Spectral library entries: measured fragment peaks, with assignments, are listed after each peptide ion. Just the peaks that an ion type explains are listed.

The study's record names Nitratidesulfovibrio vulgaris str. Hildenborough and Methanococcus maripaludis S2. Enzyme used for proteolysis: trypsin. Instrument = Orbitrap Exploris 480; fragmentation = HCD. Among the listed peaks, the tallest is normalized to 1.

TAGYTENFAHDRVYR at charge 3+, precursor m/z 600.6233
```
136.076 / 0.09 <imm(Y)>
145.098 / 0.44 <a2>
173.093 / 0.19 <b2>
175.120 / 0.06 <y1>
193.098 / 0.05 <internal GY-CO>
212.103 / 0.02 <b3-H2O>
221.093 / 0.01 <internal GY>
230.114 / 0.08 <b3>
458.743 / 0.02 <y7^2>
532.277 / 0.03 <y8^2>
580.784 / 0.02 <y9-NH3^2>
589.299 / 0.12 <y9^2>
593.354 / 0.06 <y4>
644.816 / 0.02 <y10-H2O^2>
645.312 / 0.02 <y10-NH3^2>
653.820 / 0.14 <y10^2>
695.342 / 0.02 <y11-H2O^2>
695.833 / 0.05 <y11-NH3^2>
704.345 / 0.48 <y11^2>
777.367 / 0.02 <y12-NH3^2>
785.877 / 0.15 <y12^2>
805.382 / 0.06 <y13-H2O^2>
805.878 / 0.11 <y13-NH3^2>
814.388 / 1.00 <y13^2>
828.416 / 0.02 <y6-NH3>
841.397 / 0.02 <y14-NH3^2>
849.908 / 0.15 <y14^2>
899.452 / 0.02 <y7-NH3>
```
Confidence: 0.99

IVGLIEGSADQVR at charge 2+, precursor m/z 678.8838
```
143.118 / 0.04 <internal GL-CO>
171.113 / 0.03 <internal GL>
175.120 / 0.08 <y1>
185.166 / 0.54 <a2>
213.161 / 0.26 <b2>
215.140 / 0.03 <internal IE-CO>
243.135 / 0.04 <internal IE>
270.182 / 0.55 <b3>
284.198 / 0.08 <internal GLI>
355.272 / 0.30 <a4>
383.267 / 0.24 <b4>
402.248 / 0.13 <y3>
413.243 / 0.04 <internal GLIE>
468.358 / 0.03 <a5>
496.352 / 0.03 <b5>
517.275 / 0.05 <y4>
588.315 / 0.07 <y5>
675.345 / 0.11 <y6>
732.367 / 0.66 <y7>
843.394 / 0.09 <y8-H2O>
861.410 / 1.00 <y8>
974.495 / 0.79 <y9>
1087.577 / 0.07 <y10>
1144.601 / 0.72 <y11>
1243.669 / 0.04 <y12>
```
Confidence: 0.99

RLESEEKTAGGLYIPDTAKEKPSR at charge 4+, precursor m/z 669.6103
```
136.076 / 0.35 <imm(Y)>
359.202 / 0.17 <y3>
391.199 / 0.13 <internal GGLY>
458.766 / 0.43 <y8^2>
478.248 / 0.26 <b8-H2O^2>
513.766 / 0.18 <b9-H2O^2>
522.772 / 0.27 <b9^2>
564.806 / 1.00 <y10^2>
615.313 / 0.34 <b5>
616.342 / 0.34 <y5>
621.349 / 0.21 <y11^2>
627.330 / 0.16 <b12-H2O^2>
636.335 / 0.25 <b12^2>
665.110 / 0.43 <precursor-H2O^4>
665.356 / 0.72 <precursor-NH3^4>
665.601 / 0.38 <precursor-NH3^4 M+1>
702.881 / 0.35 <y12^2>
717.867 / 0.27 <b13^2>
774.411 / 0.27 <b14^2>
787.933 / 0.21 <y14^2>
816.445 / 0.77 <y15^2>
851.966 / 0.45 <y16^2>
872.451 / 0.47 <b7>
880.453 / 0.18 <b16^2>
902.490 / 0.32 <y17^2>
1128.605 / 0.96 <y10>
```
Confidence: 0.99

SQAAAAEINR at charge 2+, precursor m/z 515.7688
```
143.082 / 0.04 <internal AA>
158.094 / 0.04 <y1-NH3>
175.120 / 0.48 <y1>
199.072 / 0.07 <b2-NH3>
216.099 / 0.59 <b2>
270.109 / 0.06 <b3-NH3>
287.136 / 0.26 <b3>
341.146 / 0.07 <b4-NH3>
358.174 / 0.04 <b4>
402.247 / 0.09 <y3>
506.760 / 0.06 <precursor-H2O^2>
507.256 / 0.08 <precursor-NH3^2>
531.293 / 0.16 <y4>
602.329 / 0.34 <y5>
673.364 / 0.46 <y6>
744.403 / 0.49 <y7>
815.441 / 1.00 <y8>
```
Confidence: 0.98